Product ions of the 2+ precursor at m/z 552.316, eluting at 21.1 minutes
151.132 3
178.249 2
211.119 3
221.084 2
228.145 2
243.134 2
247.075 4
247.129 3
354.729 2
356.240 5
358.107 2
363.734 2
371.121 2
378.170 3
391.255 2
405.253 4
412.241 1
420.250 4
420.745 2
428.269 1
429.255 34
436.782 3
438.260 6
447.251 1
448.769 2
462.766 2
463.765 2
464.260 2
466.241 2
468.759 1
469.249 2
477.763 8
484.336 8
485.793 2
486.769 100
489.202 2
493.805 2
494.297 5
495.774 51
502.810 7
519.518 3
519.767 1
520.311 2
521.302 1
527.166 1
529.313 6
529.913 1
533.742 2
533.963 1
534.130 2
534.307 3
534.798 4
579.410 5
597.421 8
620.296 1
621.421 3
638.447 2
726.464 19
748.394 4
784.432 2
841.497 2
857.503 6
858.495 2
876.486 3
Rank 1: ARKKLEMDL (0.99)
Bond coverage: 7 of 8; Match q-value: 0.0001; Protein: Myosin-9 (MYH9, P35579); Residues: 1611-1619; Observed mass: 1102.617 Da
Fragment annotation: 211.119 [b(2)-NH3]; 228.145 [b(2)]; 243.134 [internal LE]; 247.075 [internal MD]; 247.129 [y(2)]; 354.729 [b(6)-H2O²⁺]; 356.240 [b(3)]; 363.734 [b(6)²⁺]; 378.170 [y(3)]; 420.250 [b(7)-H2O²⁺]; 420.745 [b(7)-NH3²⁺]; 429.255 [b(7)²⁺]; 477.763 [b(8)-H2O²⁺]; 484.336 [b(4)]; 486.769 [b(8)²⁺]; 489.202 [y(4)-H2O]; 579.410 [b(5)-H2O]; 597.421 [b(5)]; 620.296 [y(5)]; 726.464 [b(6)]; 748.394 [y(6)]; 857.503 [b(7)]; 876.486 [y(7)]

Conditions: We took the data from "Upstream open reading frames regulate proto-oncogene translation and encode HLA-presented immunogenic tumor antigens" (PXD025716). The sample originates from Homo sapiens. Immunopeptidome study searching for HLA class I ligands derived from upstream open reading frames (uORFs) in malignant and benign tissues to find tumor-associated antigens. This deposit holds only benign CD34-enriched hematopoietic progenitor cells from five donors, each measured in 3 to 5 technical replicate injections. Sample details: material: CD34-enriched hematopoietic progenitor cells from mobilized blood; clinical group: benign (no hematological malignancy); extract: HLA class I peptides (W6/32 immunoaffinity); method: nano-LC-MS/MS, Orbitrap Fusion Lumos, CID, positive. The workflow contained no protease digestion step. The method of fragmentation was CID.